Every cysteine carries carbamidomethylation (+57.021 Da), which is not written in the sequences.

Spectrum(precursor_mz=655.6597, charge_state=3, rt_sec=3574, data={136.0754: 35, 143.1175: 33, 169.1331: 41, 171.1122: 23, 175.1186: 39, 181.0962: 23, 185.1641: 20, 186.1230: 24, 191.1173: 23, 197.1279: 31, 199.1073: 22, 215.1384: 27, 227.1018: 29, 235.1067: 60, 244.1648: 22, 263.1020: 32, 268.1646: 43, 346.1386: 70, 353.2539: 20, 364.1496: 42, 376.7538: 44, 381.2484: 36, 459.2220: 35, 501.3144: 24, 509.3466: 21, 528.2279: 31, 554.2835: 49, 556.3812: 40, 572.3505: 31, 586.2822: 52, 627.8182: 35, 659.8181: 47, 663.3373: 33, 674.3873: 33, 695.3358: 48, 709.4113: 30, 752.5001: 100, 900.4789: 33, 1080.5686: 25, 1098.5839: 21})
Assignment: DFTLVAFGGGGSM(+15.99)HAAALAR (fairly confident)
PTMs: oxidation on M13 | Chemical formula: C86H133N25O26S | Error: -0.1 ppm | Share of listed intensity explained: 44% | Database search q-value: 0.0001 | Measured neutral mass: 1963.957 Da | Order not fixed by the main ion series: D1-F2, L4-V5, G8-M13, A16-A19
Fragment annotation:
mz,ion
175.1186,y1
235.1067,a2
263.1020,b2
346.1386,b3-18
364.1496,b3
459.2220,b4-18
501.3144,y5
554.2835,y13-64^2
572.3505,y6
586.2822,y13^2
627.8182,y14-64^2
659.8181,y14^2
663.3373,y15-64^2
695.3358,y15^2
709.4113,y7
Likely interfering peptide: LKGIDFPEPTLPVAIKPK (3+, m/z 655.06): y2 244.1648, y5 556.3812, b6 674.3873, y7 752.5001, b8 900.4789, b10 1098.5839

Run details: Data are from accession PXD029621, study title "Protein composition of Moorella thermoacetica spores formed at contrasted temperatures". The sample comes from Moorella thermoacetica ATCC 39073. Conditions of this sample: strain: ATCC 39073; material: spores; treatment: sporulation at 55 °C; medium: meat liver agar; extract: total spore protein extract. The peptides result from digestion with trypsin. Run on Exactive Plus, fragmented with HCD.